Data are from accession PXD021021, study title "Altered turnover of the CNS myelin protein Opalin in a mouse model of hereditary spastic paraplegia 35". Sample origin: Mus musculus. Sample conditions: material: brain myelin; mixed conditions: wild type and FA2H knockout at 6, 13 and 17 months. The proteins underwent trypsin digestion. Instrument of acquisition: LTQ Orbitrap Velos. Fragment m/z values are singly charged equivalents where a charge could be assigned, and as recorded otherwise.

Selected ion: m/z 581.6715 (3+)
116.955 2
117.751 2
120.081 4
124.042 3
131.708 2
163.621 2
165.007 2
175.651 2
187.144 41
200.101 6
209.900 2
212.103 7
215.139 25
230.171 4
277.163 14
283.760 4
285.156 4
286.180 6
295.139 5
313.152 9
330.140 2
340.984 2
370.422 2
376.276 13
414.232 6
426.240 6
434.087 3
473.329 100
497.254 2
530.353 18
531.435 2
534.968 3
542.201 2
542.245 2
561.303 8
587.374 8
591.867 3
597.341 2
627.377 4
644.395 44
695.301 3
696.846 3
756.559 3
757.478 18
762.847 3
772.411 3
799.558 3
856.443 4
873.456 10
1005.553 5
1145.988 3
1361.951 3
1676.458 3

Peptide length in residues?
14 residues long.

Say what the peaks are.
y2 = 473.329; y4 = 644.395; a2 = 187.144; b2 = 215.139; y5 = 757.478; y1 = 376.276; b8 = 873.456; internal-PNT = 313.152; y3 = 587.374; b5 = 561.303; internal-PN = 212.103; b4 = 414.232; b3 = 286.180; internal-AQ = 200.101; internal-PNT-18 = 295.139; internal-LGN = 285.156; whole tag = 230.171; F immonium = 120.081; y4-17 = 627.377; b7 = 772.411

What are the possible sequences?
TLAQFPNTLLGNPK[TMT6plex]
Confidence: 99%
Next best: none

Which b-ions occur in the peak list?
b2, b3, b4, b5, b7 and b8.

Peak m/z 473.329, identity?
The peak at m/z 473.329 comes from y2, that is, the last 2 residues (PK), charge 1+.

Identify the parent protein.
Potassium voltage-gated channel subfamily A member 1 (Kcna1, P16388), residues 54 to 67.